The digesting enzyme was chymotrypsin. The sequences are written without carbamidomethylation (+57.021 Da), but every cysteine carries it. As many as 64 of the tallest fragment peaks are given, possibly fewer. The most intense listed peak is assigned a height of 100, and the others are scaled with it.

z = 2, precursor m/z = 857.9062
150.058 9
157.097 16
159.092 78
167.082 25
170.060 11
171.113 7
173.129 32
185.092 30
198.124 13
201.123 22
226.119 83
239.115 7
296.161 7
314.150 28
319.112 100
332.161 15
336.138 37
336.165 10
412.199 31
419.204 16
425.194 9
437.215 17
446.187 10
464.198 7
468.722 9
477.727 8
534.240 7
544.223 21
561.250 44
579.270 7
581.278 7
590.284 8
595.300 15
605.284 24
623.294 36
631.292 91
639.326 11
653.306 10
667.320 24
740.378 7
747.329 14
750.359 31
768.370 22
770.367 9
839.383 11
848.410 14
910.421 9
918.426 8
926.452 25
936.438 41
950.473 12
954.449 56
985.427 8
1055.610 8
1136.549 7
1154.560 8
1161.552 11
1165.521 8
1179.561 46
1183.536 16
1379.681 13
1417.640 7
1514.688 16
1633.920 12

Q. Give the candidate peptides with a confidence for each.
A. VTPSFPTHTWPQWM
Probability: 99%
Next best: none found

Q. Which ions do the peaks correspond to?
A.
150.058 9 y1
157.097 16 none
159.092 78 immonium W
167.082 25 none
170.060 11 none
171.113 7 none
173.129 32 a2
185.092 30 none
198.124 13 none
201.123 22 b2
226.119 83 none
239.115 7 none
296.161 7 none
314.150 28 internal-PSF-H2O
319.112 100 none
332.161 15 internal-PSF
336.138 37 y2
336.165 10 internal-PTH
412.199 31 internal-WPQ
419.204 16 none
425.194 9 internal-HTW
437.215 17 internal-PTHT
446.187 10 y3-H2O
464.198 7 y3
468.722 9 none
477.727 8 none
534.240 7 none
544.223 21 y4-NH3
561.250 44 y4
579.270 7 none
581.278 7 none
590.284 8 none
595.300 15 none
605.284 24 none
623.294 36 internal-PTHTW
631.292 91 none
639.326 11 none
653.306 10 none
667.320 24 internal-PSFPTH
740.378 7 none
747.329 14 y5
750.359 31 none
768.370 22 none
770.367 9 none
839.383 11 none
848.410 14 none
910.421 9 none
918.426 8 none
926.452 25 none
936.438 41 none
950.473 12 b9-H2O
954.449 56 none
985.427 8 y7
1055.610 8 none
1136.549 7 b10-H2O
1154.560 8 b10
1161.552 11 none
1165.521 8 y9-H2O
1179.561 46 none
1183.536 16 y9
1379.681 13 b12
1417.640 7 y11
1514.688 16 y12
1633.920 12 none

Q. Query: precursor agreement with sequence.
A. Since the calculated m/z is 857.9060, the error works out to +0.3 ppm.

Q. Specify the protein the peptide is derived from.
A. Ectonucleotide pyrophosphatase/phosphodiesterase family member 6 (CELE_T03G6.3, Q22129), residues 61 to 74.